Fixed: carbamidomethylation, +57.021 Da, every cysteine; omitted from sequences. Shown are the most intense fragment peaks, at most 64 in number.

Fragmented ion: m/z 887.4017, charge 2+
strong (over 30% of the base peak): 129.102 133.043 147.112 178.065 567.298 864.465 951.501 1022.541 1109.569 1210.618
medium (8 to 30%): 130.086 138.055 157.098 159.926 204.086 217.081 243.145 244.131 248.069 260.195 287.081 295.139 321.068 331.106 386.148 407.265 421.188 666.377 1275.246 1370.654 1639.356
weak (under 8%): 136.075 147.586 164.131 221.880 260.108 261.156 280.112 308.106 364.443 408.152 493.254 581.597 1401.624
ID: VGSCCTSASPTVCFLK (almost certain, 99%)
Formula: C73H120N20O25S3
Theoretical neutral mass: 1772.7896 Da
Precursor error: -0.4 ppm
Matched intensity: 75%
Bonds covered: 13 of 15
Protein: Vitamin D-binding protein (GC, P02774)
Protein positions: 186-201
Taxon: Homo sapiens
Measured neutral mass: 1772.789 Da
Identified fragments:
129.102  a2+
130.086  y1-NH3+
133.043  imm. C(cam)
147.112  y1+
157.098  b2+
244.131  b3+
248.069  internal-SC
260.108  internal-VC
260.195  y2+
280.112  internal-CF-CO
308.106  internal-CF
321.068  internal-CC
386.148  b4-H2O+
407.265  y3+
567.298  y4+
666.377  y5+
864.465  y7+
951.501  y8+
1022.541  y9+
1109.569  y10+
1210.618  y11+
1370.654  y12+

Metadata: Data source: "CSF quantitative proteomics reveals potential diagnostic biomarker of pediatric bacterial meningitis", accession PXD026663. Source species: Homo sapiens. Recorded for this sample: material: cerebrospinal fluid. Cleaved with trypsin. Recorded on Q Exactive. Note that fragments of known charge are reported as if singly charged.